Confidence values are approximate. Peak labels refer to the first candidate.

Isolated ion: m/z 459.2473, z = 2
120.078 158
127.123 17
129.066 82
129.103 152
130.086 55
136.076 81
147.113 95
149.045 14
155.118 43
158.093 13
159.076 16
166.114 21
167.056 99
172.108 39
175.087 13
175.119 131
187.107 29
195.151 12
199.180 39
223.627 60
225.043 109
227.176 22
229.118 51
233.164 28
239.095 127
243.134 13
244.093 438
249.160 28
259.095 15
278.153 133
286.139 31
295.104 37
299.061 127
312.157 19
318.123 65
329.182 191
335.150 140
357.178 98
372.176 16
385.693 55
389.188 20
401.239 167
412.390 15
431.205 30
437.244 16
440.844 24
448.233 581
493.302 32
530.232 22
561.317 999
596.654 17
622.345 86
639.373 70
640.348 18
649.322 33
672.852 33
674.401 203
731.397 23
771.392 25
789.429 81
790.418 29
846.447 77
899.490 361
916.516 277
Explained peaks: 175.119 y1, 335.150 y2, 448.233 y3, 561.317 y4, 674.401 y5, 789.429 y6, 846.447 y7, 129.066 b2, 244.093 b3, 357.178 b4, 158.093 y1-NH3, 318.123 y2-NH3, 431.205 y3-NH3, 329.182 a4, 199.180 int(II-CO), 227.176 int(II), 229.118 int(DI), 286.139 int(GDI)
Best match: AGDIILC[Carbamidomethyl]R (99%)
Elemental formula: C38H68N12O12S | Monoisotopic mass: 916.4800 Da | Bonds covered: 7 of 7 | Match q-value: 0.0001 | Observed mass: 916.480 Da | Order taken from the database: none

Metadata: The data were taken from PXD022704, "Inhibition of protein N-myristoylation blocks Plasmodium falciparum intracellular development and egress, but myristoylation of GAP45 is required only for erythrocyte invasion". Sampled organism(s): Plasmodium falciparum 3D7. Conditions of this sample: strain: 3D7; material: schizont-stage parasites (saponin-lysed infected erythrocytes); treatment: vehicle (DMSO); time: 11 hours labelling, 34 to 45 hours post-invasion; medium: RPMI 1640 with Albumax II; extract: YnMyr-labelled proteins, neutravidin enriched. enzyme=trypsin. Acquired on Q Exactive.